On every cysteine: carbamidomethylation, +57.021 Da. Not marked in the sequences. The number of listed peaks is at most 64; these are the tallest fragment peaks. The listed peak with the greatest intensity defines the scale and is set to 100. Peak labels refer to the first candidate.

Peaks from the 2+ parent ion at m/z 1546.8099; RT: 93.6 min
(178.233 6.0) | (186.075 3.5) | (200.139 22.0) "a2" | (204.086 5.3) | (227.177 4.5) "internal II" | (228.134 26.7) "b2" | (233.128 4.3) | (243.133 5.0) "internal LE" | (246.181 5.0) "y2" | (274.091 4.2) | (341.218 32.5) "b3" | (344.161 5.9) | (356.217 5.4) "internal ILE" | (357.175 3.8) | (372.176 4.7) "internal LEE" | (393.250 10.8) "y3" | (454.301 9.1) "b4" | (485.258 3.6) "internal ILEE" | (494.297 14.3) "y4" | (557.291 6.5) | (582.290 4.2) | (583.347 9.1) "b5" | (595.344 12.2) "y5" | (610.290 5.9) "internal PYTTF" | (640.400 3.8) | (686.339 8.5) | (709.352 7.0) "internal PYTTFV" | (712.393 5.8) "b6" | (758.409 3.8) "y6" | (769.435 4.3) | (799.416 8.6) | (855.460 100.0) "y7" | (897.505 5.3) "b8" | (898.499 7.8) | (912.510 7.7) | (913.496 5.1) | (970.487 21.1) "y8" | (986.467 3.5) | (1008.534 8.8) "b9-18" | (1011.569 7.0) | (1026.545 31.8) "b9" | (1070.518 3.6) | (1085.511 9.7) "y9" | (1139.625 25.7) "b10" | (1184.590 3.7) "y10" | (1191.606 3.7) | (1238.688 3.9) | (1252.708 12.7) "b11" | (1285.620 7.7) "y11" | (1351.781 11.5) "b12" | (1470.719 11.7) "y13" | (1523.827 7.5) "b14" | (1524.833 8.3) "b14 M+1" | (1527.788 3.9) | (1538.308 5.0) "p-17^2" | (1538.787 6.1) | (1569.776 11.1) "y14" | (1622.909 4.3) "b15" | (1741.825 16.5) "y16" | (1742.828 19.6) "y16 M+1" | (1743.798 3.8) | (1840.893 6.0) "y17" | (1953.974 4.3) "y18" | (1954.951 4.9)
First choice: NIILEEGKEILVGDVGQTVDDPYTTFVK
Confidence: 99%
Lower-ranked matches: nothing close
PTMs: none
Calculated monoisotopic mass: 3091.5965 Da
Protein match: Cofilin-1 (Cfl1, P18760)
Observed mass: 3091.605 Da
Stretches of unproven order: N1-I2, G7-K8, G13-D14, G16-Q17, V27-K28

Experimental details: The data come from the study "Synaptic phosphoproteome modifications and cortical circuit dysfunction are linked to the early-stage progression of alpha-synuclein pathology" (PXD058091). The material is from Mus musculus. Protease used: trypsin. MS2 spectra: HCD, acquired on Orbitrap Fusion Lumos.